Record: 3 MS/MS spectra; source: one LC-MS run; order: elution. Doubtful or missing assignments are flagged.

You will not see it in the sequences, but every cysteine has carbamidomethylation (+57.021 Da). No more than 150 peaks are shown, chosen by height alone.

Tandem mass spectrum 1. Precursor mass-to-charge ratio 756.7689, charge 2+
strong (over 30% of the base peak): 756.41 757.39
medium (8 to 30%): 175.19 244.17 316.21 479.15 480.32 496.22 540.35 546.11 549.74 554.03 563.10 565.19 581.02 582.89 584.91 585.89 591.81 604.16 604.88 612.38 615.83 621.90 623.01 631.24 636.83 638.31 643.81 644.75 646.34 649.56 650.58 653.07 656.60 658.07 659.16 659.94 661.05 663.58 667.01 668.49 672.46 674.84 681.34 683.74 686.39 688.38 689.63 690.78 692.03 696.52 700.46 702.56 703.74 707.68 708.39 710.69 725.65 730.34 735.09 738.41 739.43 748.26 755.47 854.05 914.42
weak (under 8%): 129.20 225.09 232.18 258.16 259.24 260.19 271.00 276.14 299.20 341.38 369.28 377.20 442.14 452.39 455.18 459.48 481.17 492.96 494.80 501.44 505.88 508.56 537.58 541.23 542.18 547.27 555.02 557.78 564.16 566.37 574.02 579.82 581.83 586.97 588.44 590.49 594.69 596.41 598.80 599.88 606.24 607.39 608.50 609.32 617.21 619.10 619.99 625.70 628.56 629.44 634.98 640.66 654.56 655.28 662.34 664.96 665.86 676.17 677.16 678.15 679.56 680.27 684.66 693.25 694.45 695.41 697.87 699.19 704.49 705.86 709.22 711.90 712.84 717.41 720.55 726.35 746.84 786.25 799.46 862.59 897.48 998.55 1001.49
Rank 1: unidentified

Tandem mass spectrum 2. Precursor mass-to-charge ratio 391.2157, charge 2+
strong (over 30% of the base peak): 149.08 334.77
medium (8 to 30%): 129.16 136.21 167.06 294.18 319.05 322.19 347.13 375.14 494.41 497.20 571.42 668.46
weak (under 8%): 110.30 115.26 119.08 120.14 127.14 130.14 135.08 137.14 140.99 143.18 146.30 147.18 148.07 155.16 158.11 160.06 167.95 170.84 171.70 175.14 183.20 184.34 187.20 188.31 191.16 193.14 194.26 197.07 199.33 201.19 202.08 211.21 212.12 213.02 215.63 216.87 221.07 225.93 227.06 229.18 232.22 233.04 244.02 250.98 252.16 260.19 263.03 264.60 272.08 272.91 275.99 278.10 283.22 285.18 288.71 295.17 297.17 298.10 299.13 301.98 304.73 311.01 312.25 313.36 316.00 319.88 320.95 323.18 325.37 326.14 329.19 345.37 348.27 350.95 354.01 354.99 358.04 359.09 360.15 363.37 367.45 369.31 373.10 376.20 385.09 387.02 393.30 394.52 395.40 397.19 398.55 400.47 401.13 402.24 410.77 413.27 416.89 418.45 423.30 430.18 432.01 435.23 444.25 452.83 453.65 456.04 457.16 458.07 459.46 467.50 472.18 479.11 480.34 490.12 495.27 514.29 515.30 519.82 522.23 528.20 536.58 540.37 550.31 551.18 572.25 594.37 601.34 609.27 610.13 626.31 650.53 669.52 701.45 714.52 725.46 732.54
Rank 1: IPGGYFK (strong, 95%)
Elemental formula: C39H56N8O9; Bonds covered: 6 of 6; From protein: Polyribonucleotide nucleotidyltransferase (pnp, A9W8P8)
Ion assignments:
- immonium F, 120.14
- y1-H2O, 129.16
- immonium Y, 136.21
- y1, 147.18
- a2, 183.20
- b2-H2O, 193.14
- b2, 211.21
- y2, 294.18
- b4, 325.37
- y6++, 334.77
- y4-NH3, 497.20
- y4, 514.29
- y4 isotope, 515.30
- y5, 571.42
- y5 isotope, 572.25
- y6, 668.46
- y6 isotope, 669.52

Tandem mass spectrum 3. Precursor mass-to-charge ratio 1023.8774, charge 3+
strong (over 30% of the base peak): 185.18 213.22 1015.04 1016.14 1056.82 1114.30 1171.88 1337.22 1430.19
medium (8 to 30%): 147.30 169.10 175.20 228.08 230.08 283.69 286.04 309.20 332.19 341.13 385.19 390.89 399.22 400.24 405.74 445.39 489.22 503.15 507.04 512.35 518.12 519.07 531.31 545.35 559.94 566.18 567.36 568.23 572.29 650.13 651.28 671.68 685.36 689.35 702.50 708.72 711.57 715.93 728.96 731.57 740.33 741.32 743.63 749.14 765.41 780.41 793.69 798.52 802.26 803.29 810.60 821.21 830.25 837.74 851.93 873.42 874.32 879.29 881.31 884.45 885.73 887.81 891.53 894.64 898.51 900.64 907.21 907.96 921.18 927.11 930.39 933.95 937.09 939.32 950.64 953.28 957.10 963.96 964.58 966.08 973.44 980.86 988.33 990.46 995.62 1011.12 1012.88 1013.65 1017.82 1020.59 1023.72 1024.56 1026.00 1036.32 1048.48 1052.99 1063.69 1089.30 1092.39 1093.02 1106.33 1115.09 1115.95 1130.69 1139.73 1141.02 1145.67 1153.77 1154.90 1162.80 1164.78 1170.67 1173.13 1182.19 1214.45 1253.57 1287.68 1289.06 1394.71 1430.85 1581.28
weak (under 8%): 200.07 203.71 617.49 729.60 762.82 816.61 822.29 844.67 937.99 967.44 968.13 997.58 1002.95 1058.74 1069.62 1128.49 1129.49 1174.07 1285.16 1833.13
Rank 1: LVADPAYIDSVLGDGASRAEAIAAPTLDAVK (strong, 95%)
Elemental formula: C135H221N35O46; Bonds covered: 13 of 30; From protein: Tryptophan--tRNA ligase (trpS, Q8RP97)
Ion assignments:
- y1, 147.30
- a2, 185.18
- b4++, 200.07
- b2, 213.22
- b4, 399.22
- y5, 545.35
- y17++, 821.21
- y19++, 907.21
- y22++, 1056.82
- y11, 1069.62
- b22++, 1093.02
- y23++, 1114.30
- b23++, 1128.49
- y24++, 1170.67
- y26++, 1287.68

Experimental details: Taxon: Methylorubrum extorquens PA1. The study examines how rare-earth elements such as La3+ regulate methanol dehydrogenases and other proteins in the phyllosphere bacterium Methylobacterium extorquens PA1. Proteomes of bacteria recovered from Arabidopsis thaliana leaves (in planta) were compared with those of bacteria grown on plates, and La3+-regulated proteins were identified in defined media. Conditions of this sample: strain: PA1; material: bacterial cells. Digestion was done with trypsin. Fragmentation by HCD; spectra measured on Orbitrap Fusion. Fragments were measured at unit resolution, so match them within 0.5 m/z.